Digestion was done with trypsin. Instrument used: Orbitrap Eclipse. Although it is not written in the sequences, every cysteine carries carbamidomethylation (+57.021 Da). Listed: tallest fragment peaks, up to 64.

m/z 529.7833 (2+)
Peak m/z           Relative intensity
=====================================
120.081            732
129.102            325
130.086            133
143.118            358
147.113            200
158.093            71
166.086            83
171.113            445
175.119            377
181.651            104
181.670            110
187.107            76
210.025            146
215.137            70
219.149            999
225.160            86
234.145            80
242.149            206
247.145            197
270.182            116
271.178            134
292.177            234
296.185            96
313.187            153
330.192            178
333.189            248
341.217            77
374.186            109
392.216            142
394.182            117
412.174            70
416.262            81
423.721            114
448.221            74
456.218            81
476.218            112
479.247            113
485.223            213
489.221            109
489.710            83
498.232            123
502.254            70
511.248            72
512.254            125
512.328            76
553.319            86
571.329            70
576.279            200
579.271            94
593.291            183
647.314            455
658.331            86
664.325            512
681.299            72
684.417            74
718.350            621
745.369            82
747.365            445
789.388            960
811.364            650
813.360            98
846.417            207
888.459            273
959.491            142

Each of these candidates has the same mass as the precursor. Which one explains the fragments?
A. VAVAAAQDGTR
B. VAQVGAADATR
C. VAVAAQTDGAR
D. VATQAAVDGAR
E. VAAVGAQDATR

A; VAVAAAQDGTR. Counting the matched b and y ions gives 12 for A, 4 for B, 9 for C, 4 for D and 7 for E.

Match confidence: very high, 99%
Fragment assignments: 143.118 a2; 158.093 y1-NH3; 171.113 b2; 175.119 y1; 242.149 AVA internal; 270.182 b3; 313.187 AVAA internal; 333.189 y3; 341.217 b4; 448.221 y4; 576.279 y5; 647.314 y6; 718.350 y7; 789.388 y8; 888.459 y9; 959.491 y10
Looks chimeric with: FVM(+15.99)ANSSASK (2+, m/z 529.25): 147.113 y1; 234.145 y2; 247.145 b2; 392.216 y4; 394.182 b3; 479.247 y5; 593.291 y6; 664.325 y7; 811.364 y8